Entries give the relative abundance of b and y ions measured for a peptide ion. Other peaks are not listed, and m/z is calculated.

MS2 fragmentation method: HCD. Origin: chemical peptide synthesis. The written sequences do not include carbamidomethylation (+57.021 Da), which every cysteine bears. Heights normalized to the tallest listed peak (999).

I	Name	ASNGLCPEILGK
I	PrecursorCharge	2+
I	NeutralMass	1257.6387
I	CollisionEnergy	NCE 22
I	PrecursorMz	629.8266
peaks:
1. {147.113, 30} <y1>
2. {159.076, 50} <b2>
3. {204.134, 250} <y2>
4. {273.119, 40} <b3>
5. {317.218, 210} <y3>
6. {330.141, 110} <b4>
7. {408.718, 20} <y7^2>
8. {430.302, 50} <y4>
9. {443.225, 220} <b5>
10. {465.260, 20} <y8^2>
11. {493.771, 20} <y9^2>
12. {550.792, 430} <y10^2>
13. {594.308, 110} <y11^2>
14. {603.255, 150} <b6>
15. {656.398, 629} <y6>
16. {816.428, 999} <y7>
17. {829.351, 30} <b8>
18. {929.512, 160} <y8>
19. {942.435, 90} <b9>
20. {986.534, 290} <y9>
21. {1055.519, 130} <b10>
22. {1100.577, 60} <y10>
END

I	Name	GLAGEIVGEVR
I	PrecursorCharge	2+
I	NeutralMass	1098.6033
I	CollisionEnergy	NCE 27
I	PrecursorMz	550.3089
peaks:
1. {171.113, 699} <b2>
2. {175.119, 60} <y1>
3. {242.150, 260} <b3>
4. {274.187, 180} <y2>
5. {280.164, 10} <y5^2>
6. {299.171, 90} <b4>
7. {336.706, 20} <y6^2>
8. {401.227, 40} <y7^2>
9. {403.230, 70} <y3>
10. {428.214, 220} <b5>
11. {460.251, 869} <y4>
12. {465.256, 90} <y9^2>
13. {521.798, 20} <y10^2>
14. {541.298, 300} <b6>
15. {559.320, 999} <y5>
16. {640.366, 70} <b7>
17. {672.404, 669} <y6>
18. {801.446, 190} <y7>
19. {858.468, 649} <y8>
20. {929.505, 509} <y9>
END

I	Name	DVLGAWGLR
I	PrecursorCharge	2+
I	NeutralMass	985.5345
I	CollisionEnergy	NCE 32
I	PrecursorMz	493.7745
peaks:
1. {175.119, 70} <y1>
2. {215.103, 420} <b2>
3. {288.203, 10} <y2>
4. {328.187, 40} <b3>
5. {345.224, 120} <y3>
6. {385.208, 30} <b4>
7. {386.727, 30} <y7^2>
8. {531.304, 230} <y4>
9. {602.341, 160} <y5>
10. {642.325, 20} <b6>
11. {659.362, 999} <y6>
12. {772.446, 729} <y7>
END

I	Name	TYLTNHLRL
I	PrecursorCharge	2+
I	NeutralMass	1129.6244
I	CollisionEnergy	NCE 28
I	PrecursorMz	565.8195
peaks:
1. {132.102, 20} <y1>
2. {265.118, 709} <b2>
3. {288.203, 110} <y2>
4. {326.698, 40} <y5^2>
5. {377.222, 160} <y6^2>
6. {378.202, 130} <b3>
7. {401.287, 130} <y3>
8. {433.764, 639} <y7^2>
9. {479.250, 40} <b4>
10. {500.272, 140} <b8^2>
11. {515.296, 220} <y8^2>
12. {538.346, 170} <y4>
13. {652.389, 320} <y5>
14. {730.352, 40} <b6>
15. {753.437, 949} <y6>
16. {843.436, 30} <b7>
17. {866.521, 999} <y7>
18. {1029.584, 40} <y8>
END

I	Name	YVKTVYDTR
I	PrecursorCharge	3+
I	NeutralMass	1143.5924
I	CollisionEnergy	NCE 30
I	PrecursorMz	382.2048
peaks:
1. {175.119, 304} <y1>
2. {263.139, 87} <b2>
3. {276.167, 999} <y2>
4. {391.194, 739} <y3>
5. {441.738, 130} <y7^2>
6. {492.282, 152} <b4>
7. {554.257, 565} <y4>
8. {591.350, 43} <b5>
9. {653.325, 217} <y5>
10. {754.373, 565} <y6>
END

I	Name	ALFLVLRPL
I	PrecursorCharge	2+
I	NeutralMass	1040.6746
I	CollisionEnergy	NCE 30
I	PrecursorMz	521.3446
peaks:
1. {185.128, 360} <b2>
2. {229.155, 230} <y2>
3. {299.208, 20} <y5^2>
4. {332.197, 410} <b3>
5. {385.256, 170} <y3>
6. {429.284, 30} <y7^2>
7. {445.281, 110} <b4>
8. {498.340, 579} <y4>
9. {544.349, 50} <b5>
10. {597.408, 999} <y5>
11. {710.492, 659} <y6>
12. {813.535, 180} <b7>
13. {857.561, 549} <y7>
END

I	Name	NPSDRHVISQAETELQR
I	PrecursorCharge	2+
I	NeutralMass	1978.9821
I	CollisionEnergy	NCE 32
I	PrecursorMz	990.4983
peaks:
1. {175.119, 428} <y1>
2. {416.262, 285} <y3>
3. {570.263, 285} <b5>
4. {646.352, 285} <y5>
5. {783.921, 999} <y13^2>
6. {1061.522, 143} <y9>
7. {1410.734, 285} <y12>
END

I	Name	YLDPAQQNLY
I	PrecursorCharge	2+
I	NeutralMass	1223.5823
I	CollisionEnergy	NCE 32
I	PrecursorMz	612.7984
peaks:
1. {182.081, 999} <y1>
2. {277.155, 380} <b2>
3. {295.165, 220} <y2>
4. {392.182, 659} <b3>
5. {489.234, 110} <b4>
6. {560.271, 330} <b5>
7. {688.330, 430} <b6>
8. {816.389, 519} <b7>
9. {833.415, 100} <y7>
10. {930.432, 579} <b8>
11. {1043.516, 120} <b9>
END

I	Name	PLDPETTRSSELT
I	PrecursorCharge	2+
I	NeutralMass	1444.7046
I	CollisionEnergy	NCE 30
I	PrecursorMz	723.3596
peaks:
1. {120.066, 60} <y1>
2. {211.144, 350} <b2>
3. {233.150, 50} <y2>
4. {326.171, 999} <b3>
5. {423.224, 20} <b4>
6. {542.767, 10} <b10^2>
7. {552.266, 40} <b5>
8. {560.778, 120} <y10^2>
9. {607.288, 210} <b11^2>
10. {618.291, 30} <y11^2>
11. {653.314, 10} <b6>
12. {663.830, 150} <b12^2>
13. {692.357, 30} <y6>
14. {793.405, 50} <y7>
15. {894.453, 90} <y8>
16. {910.463, 10} <b8>
17. {1023.495, 50} <y9>
18. {1084.527, 10} <b10>
19. {1120.548, 929} <y10>
20. {1213.570, 70} <b11>
21. {1235.575, 410} <y11>
22. {1326.654, 10} <b12>
23. {1348.659, 90} <y12>
END